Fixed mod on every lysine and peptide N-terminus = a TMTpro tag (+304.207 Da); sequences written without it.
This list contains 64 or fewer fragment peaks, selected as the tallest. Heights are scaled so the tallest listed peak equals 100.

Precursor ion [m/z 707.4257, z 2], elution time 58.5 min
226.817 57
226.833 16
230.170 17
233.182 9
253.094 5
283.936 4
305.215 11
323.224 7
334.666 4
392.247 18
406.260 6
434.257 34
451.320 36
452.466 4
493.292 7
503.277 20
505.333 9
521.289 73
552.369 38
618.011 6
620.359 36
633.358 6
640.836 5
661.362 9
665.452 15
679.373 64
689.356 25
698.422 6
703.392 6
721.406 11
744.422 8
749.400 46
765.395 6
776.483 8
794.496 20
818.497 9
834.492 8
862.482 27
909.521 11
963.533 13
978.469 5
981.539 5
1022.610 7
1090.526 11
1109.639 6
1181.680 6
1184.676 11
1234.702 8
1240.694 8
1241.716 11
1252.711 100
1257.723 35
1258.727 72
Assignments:
y1	451.320
y2	552.369
y3	665.452
y4	794.496
y5	909.521
y6	1022.610
b1	392.247
b2	505.333
b3	620.359
b4	749.400
b5	862.482
b6	963.533
y4-H2O	776.483
a4	721.406
a5	834.492
prec-H2O 2+	698.422
cleaved tag	305.215
Putative peptide: SLDEITK - very high, 99%
Mods: only the fixed ones; Molecular formula: C50[13C]14H110N10[15N]4O20; Calculated monoisotopic mass: 1412.8372 Da; Matched intensity: 32%; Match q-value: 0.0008; Taxon: Bdellovibrio bacteriovorus

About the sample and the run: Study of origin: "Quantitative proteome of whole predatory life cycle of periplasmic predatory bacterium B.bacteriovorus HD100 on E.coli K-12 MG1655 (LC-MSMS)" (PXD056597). The specimen is from Bdellovibrio bacteriovorus HD100. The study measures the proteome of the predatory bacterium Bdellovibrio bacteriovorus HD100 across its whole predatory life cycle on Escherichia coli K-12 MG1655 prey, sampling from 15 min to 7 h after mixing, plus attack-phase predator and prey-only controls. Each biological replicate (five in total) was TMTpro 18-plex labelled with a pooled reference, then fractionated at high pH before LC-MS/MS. Conditions of this sample: strain: HD100 and K-12 MG1655; material: cell pellet; genotype: wild type; medium: Ca/HEPES buffer. The proteins were cleaved with trypsin. Instrument for these spectra: Orbitrap Fusion Lumos.